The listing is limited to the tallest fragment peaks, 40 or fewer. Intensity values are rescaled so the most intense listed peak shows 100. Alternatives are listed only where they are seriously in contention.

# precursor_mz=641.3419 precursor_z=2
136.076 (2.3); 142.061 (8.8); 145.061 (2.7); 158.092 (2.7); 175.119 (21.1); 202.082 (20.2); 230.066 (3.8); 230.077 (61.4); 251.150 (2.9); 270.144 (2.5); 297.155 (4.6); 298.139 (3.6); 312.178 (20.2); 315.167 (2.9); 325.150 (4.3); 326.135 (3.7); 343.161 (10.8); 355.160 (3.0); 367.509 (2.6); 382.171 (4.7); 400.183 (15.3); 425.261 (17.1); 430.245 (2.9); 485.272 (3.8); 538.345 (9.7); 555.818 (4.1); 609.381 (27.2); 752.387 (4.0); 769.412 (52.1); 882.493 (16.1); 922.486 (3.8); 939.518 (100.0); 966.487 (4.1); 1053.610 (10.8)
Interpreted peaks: 145.06 -> a1, 158.09 -> y1-NH3, 175.12 -> y1, 202.08 -> a2, 230.08 -> b2, 251.15 -> internal IH, 312.18 -> y2, 315.17 -> a3, 325.15 -> b3-H2O, 343.16 -> b3, 382.17 -> b4-H2O, 400.18 -> b4, 425.26 -> y3, 538.35 -> y4, 609.38 -> y5, 752.39 -> y6-NH3, 769.41 -> y6, 882.49 -> y7, 922.49 -> y8-NH3, 939.52 -> y8
Putative IDs: {"[Carbamidomethyl]-DGLGLC[Carbamidomethyl]ALIHR": "65%", "D[Carbamidomethyl]GLGLC[Carbamidomethyl]ALIHR": "5%"}
Too few site-determining ions to place the modification firmly.

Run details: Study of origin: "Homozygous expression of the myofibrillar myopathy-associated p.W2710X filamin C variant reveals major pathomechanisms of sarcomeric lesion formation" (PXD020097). The sample was taken from Mus musculus. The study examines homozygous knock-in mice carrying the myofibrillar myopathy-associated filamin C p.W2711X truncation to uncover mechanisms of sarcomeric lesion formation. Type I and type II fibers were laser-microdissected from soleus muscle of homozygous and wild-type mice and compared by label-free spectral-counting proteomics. Conditions of this sample: material: soleus muscle fiber sarcoplasm, laser-microdissected; extract: tryptic digest. The peptides come from proteins digested with trypsin. Acquisition instrument: Q Exactive.